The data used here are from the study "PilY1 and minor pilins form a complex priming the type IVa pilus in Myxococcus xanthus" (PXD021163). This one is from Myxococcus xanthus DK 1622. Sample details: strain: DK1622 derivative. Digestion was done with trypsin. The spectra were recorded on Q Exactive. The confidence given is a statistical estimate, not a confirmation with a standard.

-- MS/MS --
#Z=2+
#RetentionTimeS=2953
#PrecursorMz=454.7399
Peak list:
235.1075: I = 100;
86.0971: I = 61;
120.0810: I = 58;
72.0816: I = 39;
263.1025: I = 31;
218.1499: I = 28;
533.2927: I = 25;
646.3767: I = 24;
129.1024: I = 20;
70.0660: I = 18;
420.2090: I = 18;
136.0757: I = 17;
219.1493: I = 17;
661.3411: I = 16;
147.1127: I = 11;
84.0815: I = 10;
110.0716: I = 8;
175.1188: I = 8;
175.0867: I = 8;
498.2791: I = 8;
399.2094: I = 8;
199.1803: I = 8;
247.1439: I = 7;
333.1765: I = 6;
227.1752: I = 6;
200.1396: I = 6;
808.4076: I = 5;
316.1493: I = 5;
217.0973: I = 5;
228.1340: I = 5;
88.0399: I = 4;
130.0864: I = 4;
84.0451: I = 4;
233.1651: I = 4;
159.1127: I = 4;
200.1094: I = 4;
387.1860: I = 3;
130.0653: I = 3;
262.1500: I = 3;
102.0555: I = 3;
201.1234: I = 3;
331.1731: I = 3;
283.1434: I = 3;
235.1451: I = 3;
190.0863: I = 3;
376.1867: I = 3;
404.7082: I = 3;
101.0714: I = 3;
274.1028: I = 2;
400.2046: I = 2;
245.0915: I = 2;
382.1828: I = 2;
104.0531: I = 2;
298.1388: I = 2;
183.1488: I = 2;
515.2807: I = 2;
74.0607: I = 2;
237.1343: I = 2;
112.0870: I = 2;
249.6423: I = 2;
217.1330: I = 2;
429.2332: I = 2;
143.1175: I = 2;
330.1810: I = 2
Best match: DFLLSDAK
Reliability: confident, 99%
Monoisotopic mass: 907.4651 Da; Precursor error: +0.2 ppm; Explained intensity: 65%; Protein's organism: Myxococcus xanthus; Neutral mass: 907.465 Da
Labelled peaks: 147.1127 (y_1), 218.1499 (y_2), 333.1765 (y_3), 420.2090 (y_4), 533.2927 (y_5), 646.3767 (y_6), 263.1025 (b_2), 376.1867 (b_3), 129.1024 (y_1-H2O), 130.0864 (y_1-NH3), 200.1396 (y_2-H2O), 201.1234 (y_2-NH3), 316.1493 (y_3-NH3), 515.2807 (y_5-H2O), 245.0915 (b_2-H2O), 88.0399 (a_1), 235.1075 (a_2), 199.1803 (internal LL-CO), 227.1752 (internal LL), 274.1028 (internal SDA), 387.1860 (internal LSDA), 429.2332 (internal LLSD), 84.0815 (K-NH3 immonium), 86.0971 (L/I immonium), 120.0810 (F immonium)